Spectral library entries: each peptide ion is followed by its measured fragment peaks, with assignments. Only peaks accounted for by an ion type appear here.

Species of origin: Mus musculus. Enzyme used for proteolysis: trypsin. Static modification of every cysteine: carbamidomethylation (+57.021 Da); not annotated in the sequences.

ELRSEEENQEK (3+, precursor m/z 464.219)
129.10   999 "y1-H2O"
102.06   703 "a1"
597.30   445 "b5-H2O"
147.11   318 "y1"
468.26   303 "b4-H2O"
381.22   287 "b3-H2O"
518.26   271 "y4"
629.29   237 "y5-H2O"
647.30   221 "y5"
726.34   206 "b6-H2O"
130.09   203 "y1-NH3"
387.19   131 "y3-NH3"
276.15   115 "y2"
258.14   110 "y2-H2O"
215.14   98 "a2"
574.76   77 "y9^2+"
744.35   64 "b6"
386.20   58 "y3-H2O"
404.22   57 "y3"
101.07   55 "immonium Q"
112.09   53 "immonium R-NH3"
615.31   52 "b5"
776.34   51 "y6"
308.16   45 "b5^2+"
372.15   42 "int. ENQ"
Confidence in the match: 99%

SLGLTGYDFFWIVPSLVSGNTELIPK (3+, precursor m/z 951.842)
244.17   999 "y2"
1354.76   695 "y13"
159.09   546 "immonium W"
958.52   416 "y9"
1057.59   268 "y10"
298.17   240 "int. PSL"
871.49   228 "y8"
280.17   225 "int. PSL-H2O"
258.14   210 "b3"
1101.52   208 "b10"
120.08   201 "immonium F"
129.10   189 "y1-H2O"
1287.61   180 "b11"
677.89   178 "y13^2+"
185.09   176 "int. PS"
201.12   176 "b2"
167.08   173 "int. PS-H2O"
173.13   167 "a2"
1269.58   165 "b11-H2O"
147.11   158 "y1"
226.15   133 "y2-H2O"
1257.70   127 "y12"
397.24   121 "int. IVPS"
1400.69   120 "b12"
136.08   107 "immonium Y"
357.25   100 "y3"
936.44   96 "b9-H2O"
343.23   77 "a4"
954.47   75 "b9"
334.15   70 "int. FW"
157.10   67 "int. PS-CO"
484.28   67 "int. PSLVS"
371.23   62 "b4"
472.28   60 "b5"
1499.76   58 "b13"
674.35   53 "b7-H2O"
197.13   49 "int. VP"
596.25   47 "int. DFFW"
159.08   46 "int. TG"
211.14   45 "int. IP"
692.36   41 "b7"
Confidence in the match: 99%

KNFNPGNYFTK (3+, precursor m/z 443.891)
120.08   999 "immonium F"
136.08   864 "immonium Y"
129.10   401 "y1-H2O"
487.23   242 "b4-NH3"
504.26   230 "b4"
147.11   223 "y1"
248.16   142 "y2"
729.36   118 "y6"
672.33   110 "y5"
395.23   96 "y3"
130.09   94 "y1-NH3"
558.29   85 "y4"
269.12   83 "int. NPG"
413.71   77 "y7^2+"
425.18   53 "int. NYF"
Confidence in the match: 99%